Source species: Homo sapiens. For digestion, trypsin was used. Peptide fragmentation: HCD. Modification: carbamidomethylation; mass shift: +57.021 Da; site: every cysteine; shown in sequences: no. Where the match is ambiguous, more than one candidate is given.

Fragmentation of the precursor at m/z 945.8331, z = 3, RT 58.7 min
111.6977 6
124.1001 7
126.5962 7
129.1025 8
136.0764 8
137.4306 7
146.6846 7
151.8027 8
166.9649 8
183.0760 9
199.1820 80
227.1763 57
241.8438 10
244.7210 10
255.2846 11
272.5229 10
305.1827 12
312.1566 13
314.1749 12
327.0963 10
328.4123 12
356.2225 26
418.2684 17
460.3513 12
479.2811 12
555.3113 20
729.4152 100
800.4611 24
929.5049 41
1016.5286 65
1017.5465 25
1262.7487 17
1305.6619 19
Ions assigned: 129.10 = y1-18 | 136.08 = immonium Y | 199.18 = a2 | 227.18 = b2 | 305.18 = y3 | 312.16 = PVD internal | 314.17 = LEA internal | 356.22 = b3 | 418.27 = y4 | 555.31 = b5 | 729.42 = y7 | 800.46 = y8 | 929.50 = y9 | 1016.53 = y10 | 1017.55 = y18-17^2+
Rank 1: ILEAQETFYQQVKQLSEAPVDLASK
Confidence: very likely
PTMs: none | Precursor mass error: +2.6 ppm | Explained intensity: 74% | From protein: TERF1-interacting nuclear factor 2 (TINF2, Q9BSI4) | Location: 107-131